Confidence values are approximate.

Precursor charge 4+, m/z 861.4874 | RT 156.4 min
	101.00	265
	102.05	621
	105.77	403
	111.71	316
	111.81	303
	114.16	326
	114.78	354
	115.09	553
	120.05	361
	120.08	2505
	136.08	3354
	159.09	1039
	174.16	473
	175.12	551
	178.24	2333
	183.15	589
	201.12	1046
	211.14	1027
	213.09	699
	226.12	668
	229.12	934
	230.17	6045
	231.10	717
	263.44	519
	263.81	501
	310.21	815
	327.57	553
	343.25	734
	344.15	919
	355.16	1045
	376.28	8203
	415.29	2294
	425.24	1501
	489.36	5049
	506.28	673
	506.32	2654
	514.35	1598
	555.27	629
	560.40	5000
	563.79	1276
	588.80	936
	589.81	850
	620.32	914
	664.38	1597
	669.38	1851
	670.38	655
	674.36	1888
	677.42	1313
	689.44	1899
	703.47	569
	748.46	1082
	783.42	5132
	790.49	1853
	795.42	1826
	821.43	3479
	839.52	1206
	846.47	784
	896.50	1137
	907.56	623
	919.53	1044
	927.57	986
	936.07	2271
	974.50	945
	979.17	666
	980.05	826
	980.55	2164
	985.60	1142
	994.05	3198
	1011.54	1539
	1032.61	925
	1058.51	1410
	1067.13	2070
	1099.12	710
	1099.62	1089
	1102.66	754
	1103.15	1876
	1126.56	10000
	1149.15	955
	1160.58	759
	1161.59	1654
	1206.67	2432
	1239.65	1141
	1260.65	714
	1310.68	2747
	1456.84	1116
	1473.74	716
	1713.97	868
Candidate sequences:
1. [+229.1629]-LYYNLDDIAYVGK[+229.1629]PLVDIETEALK[+229.1629]	high
Modified residues: a TMT 6/10/11-plex tag on the N-terminus, a TMT 6/10/11-plex tag on K13 and a TMT 6/10/11-plex tag on K24 | Intensity explained: 66% | Bond coverage: 21 of 23 | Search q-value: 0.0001 | Stretches of unproven order: P14-L15, V16-D17
Fragment assignments: 102.05 [immonium E] | 136.08 [immonium Y] | 183.15 [int. PL-CO] | 201.12 [int. LD-CO] | 211.14 [int. PL] | 213.09 [int. ET-H2O] | 229.12 [int. LD] | 230.17 [intact tag] | 231.10 [int. ET] | 310.21 [int. PLV] | 343.25 [b1] | 344.15 [int. LDD] | 376.28 [y1] | 415.29 [int. GK[+229.1629]] | 425.24 [int. PLVD] | 489.36 [y2] | 506.32 [b2] | 514.35 [int. VGK[+229.1629]] | 560.40 [y3] | 669.38 [b3] | 677.42 [int. YVGK[+229.1629]] | 689.44 [y4] | 783.42 [b4] | 790.49 [y5] | 896.50 [b5] | 907.56 [y12++] | 919.53 [y6] | 936.07 [y13++] | 985.60 [y14++] | 994.05 [b13++] | 1011.54 [b6] | 1032.61 [y7] | 1067.13 [y15++] | 1099.12 [b15++] | 1099.62 [b15++ 13C] | 1102.66 [y16++] | 1103.15 [y16++ 13C] | 1126.56 [b7] | 1239.65 [b8] | 1310.68 [b9] | 1456.84 [y11] | 1473.74 [b10]

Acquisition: organism=Felis catus. Sample conditions: material: kidney medulla. The protein sample was treated with trypsin for digestion. MS used: Orbitrap Fusion Lumos.